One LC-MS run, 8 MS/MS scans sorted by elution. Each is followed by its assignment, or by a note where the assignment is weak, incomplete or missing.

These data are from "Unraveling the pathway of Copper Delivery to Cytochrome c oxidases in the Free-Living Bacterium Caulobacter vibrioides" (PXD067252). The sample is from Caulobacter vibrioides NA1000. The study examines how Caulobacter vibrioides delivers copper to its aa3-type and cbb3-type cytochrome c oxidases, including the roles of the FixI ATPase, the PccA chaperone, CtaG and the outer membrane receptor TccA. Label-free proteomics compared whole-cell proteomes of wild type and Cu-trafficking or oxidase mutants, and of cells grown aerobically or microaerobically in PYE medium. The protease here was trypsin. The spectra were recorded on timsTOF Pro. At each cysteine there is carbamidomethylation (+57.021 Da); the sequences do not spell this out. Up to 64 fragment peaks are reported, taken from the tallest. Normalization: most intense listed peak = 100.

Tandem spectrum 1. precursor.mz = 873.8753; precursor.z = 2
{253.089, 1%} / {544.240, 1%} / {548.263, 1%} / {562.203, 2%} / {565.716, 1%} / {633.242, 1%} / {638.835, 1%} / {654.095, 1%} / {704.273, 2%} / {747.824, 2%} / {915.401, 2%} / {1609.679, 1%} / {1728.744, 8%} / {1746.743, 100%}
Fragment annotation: -
Ranking: no reliable match

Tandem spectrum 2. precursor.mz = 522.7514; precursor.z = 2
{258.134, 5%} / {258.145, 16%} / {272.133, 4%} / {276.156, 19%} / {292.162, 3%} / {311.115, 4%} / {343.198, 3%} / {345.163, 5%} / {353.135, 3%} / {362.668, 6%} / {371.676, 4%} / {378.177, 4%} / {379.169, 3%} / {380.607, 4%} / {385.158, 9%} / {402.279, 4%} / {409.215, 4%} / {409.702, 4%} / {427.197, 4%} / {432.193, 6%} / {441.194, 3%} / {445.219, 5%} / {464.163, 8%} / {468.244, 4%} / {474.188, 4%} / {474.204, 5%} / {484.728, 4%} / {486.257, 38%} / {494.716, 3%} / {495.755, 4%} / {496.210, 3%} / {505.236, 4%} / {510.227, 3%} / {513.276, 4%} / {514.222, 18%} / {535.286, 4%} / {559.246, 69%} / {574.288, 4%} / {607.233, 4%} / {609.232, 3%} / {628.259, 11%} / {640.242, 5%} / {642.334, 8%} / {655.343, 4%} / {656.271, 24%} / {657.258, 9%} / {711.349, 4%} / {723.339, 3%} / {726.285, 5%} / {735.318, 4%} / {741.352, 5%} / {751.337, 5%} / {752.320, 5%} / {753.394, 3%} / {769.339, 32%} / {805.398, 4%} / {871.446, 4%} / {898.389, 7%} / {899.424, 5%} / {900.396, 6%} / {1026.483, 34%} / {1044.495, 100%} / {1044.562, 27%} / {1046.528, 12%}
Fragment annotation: -
Ranking: unidentified

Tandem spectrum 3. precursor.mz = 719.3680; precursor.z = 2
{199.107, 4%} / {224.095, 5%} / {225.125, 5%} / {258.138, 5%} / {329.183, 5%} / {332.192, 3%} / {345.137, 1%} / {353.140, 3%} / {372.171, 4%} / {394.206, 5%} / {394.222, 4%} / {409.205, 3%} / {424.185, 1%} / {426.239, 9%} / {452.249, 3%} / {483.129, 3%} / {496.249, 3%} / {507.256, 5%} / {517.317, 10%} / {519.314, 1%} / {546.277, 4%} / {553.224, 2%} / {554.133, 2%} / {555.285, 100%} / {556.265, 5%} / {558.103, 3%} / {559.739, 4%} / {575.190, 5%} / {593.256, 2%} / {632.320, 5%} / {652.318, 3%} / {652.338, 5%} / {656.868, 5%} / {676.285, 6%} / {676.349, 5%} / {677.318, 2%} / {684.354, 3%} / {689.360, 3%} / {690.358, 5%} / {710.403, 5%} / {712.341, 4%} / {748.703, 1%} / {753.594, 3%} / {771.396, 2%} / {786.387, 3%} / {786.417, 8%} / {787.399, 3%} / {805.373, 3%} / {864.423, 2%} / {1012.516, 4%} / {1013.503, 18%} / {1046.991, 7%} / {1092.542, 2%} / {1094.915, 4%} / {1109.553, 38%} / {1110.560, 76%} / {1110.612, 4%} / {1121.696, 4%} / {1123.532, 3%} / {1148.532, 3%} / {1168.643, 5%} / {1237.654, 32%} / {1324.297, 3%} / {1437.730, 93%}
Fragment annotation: -
Ranking: not identified

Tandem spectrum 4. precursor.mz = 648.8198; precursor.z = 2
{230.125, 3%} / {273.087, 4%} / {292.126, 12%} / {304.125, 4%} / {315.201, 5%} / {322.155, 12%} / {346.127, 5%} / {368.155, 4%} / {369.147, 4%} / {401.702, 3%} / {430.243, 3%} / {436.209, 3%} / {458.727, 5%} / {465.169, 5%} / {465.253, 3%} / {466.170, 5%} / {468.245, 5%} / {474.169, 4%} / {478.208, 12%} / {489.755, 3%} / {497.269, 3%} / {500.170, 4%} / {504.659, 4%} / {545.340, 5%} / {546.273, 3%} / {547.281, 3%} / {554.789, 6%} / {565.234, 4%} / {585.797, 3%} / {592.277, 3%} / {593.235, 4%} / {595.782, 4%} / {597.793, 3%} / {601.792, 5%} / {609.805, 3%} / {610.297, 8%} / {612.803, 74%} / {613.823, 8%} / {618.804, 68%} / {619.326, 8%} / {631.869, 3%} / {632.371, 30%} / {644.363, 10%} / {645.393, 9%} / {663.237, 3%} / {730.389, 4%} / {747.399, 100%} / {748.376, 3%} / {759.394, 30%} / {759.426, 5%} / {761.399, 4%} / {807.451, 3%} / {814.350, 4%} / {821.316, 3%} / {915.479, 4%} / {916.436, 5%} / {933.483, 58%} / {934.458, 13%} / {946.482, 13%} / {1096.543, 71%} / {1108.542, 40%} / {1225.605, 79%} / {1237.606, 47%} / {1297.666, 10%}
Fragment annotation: -
Ranking: none found

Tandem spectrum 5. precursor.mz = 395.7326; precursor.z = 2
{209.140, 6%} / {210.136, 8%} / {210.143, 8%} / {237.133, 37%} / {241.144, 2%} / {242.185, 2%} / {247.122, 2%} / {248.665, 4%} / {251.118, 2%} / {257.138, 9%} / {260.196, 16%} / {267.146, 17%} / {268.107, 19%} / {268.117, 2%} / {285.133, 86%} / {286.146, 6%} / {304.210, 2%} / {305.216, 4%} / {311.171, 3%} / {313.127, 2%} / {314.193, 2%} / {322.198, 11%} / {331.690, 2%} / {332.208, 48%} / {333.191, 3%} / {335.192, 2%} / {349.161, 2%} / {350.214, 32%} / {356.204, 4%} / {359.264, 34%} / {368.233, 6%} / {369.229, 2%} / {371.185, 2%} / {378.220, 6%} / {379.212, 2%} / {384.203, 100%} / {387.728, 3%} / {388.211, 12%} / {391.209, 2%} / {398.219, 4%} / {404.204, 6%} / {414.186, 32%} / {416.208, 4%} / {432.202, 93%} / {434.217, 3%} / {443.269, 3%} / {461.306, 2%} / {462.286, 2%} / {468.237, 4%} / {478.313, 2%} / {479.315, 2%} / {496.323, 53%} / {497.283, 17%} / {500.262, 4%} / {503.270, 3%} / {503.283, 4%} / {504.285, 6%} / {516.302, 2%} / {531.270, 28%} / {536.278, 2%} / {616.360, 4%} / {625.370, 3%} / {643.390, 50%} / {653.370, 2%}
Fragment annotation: -
Ranking: no reliable match

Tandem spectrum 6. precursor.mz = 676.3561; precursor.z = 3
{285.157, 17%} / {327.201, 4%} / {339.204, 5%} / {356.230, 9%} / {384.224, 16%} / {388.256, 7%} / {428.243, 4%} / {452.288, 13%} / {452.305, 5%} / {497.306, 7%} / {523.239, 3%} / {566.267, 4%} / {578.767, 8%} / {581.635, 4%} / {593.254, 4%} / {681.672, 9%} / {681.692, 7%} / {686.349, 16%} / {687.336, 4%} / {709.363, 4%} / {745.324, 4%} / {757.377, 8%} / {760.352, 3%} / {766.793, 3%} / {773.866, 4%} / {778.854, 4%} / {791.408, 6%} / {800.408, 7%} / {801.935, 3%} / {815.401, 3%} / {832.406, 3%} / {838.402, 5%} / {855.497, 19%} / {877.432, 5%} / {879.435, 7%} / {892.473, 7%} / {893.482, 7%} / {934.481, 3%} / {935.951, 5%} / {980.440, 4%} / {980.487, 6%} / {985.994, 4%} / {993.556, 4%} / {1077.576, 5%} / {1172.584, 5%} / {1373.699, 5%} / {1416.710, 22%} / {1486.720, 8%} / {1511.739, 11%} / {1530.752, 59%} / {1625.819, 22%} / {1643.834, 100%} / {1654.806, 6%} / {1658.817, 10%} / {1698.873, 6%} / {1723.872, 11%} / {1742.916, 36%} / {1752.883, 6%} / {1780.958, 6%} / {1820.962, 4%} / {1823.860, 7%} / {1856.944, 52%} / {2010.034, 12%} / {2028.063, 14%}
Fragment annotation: -
Ranking: unassigned

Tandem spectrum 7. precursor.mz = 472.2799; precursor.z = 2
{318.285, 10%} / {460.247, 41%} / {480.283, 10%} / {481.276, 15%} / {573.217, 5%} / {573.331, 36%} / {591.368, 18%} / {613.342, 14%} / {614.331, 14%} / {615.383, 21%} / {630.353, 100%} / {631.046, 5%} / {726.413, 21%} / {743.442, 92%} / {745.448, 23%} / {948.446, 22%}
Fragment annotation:
y4 615.38
y6 743.44
b6 613.34
y6-NH3 726.41
Ranking:
1) LSAGQRRR: 65%

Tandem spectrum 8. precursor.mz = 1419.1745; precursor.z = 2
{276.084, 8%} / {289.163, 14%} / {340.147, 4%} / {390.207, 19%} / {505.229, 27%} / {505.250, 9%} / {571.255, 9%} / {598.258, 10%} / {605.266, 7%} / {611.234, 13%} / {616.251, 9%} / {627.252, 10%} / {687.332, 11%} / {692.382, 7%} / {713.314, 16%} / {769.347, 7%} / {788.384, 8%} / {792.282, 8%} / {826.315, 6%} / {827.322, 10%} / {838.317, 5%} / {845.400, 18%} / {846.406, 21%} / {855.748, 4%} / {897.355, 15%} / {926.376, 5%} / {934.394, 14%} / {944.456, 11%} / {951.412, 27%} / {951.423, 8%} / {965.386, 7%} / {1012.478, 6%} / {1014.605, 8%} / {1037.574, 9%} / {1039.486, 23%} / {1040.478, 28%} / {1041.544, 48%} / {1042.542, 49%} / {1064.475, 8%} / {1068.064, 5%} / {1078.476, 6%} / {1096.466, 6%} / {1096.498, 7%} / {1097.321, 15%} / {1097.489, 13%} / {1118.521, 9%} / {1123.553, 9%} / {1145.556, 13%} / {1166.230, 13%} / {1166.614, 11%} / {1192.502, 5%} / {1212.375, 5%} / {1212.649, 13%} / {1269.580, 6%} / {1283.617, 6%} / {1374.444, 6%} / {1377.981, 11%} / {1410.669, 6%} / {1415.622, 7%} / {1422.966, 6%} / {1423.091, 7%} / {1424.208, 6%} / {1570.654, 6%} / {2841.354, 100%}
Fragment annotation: -
Ranking: unidentified